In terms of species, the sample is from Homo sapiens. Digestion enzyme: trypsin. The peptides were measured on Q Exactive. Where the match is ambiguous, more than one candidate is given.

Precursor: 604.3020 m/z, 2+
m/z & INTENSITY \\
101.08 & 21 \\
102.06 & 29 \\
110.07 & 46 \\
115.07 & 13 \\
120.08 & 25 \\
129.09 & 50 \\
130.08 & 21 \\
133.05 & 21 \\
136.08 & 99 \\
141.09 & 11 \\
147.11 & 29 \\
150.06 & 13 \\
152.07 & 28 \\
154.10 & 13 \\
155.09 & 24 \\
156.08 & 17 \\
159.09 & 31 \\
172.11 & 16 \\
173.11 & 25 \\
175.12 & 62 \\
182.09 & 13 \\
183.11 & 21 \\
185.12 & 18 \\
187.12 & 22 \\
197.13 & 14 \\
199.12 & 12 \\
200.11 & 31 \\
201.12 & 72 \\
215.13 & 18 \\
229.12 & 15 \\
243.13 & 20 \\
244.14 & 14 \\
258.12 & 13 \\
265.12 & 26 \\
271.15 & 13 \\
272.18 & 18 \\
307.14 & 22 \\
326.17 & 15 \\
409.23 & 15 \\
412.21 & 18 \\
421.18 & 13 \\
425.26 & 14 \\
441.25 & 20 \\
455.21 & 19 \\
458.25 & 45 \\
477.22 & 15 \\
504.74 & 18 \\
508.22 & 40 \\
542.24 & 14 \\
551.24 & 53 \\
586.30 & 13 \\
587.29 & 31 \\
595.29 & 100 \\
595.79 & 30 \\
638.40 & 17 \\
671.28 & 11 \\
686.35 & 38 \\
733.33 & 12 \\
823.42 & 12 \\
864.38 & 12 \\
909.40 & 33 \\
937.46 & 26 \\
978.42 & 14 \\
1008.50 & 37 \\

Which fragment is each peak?
175.12 -> y1 +R, 458.25 -> y3 +PW, 587.29 -> y4 +E, 823.42 -> y6 +HV, 412.21 -> y6^2+, 937.46 -> y8 +GG, 1008.50 -> y9 +A, 182.09 -> b2-H2O, 733.33 -> b8-NH3, 172.11 -> a2, 595.29 -> parent-H2O^2+, 595.79 -> parent-NH3^2+, 326.17 -> int(VEP), 102.06 -> imm(E), 110.07 -> imm(H), 159.09 -> imm(W)

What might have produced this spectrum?
1. QAAGGHVEPWR | 0.99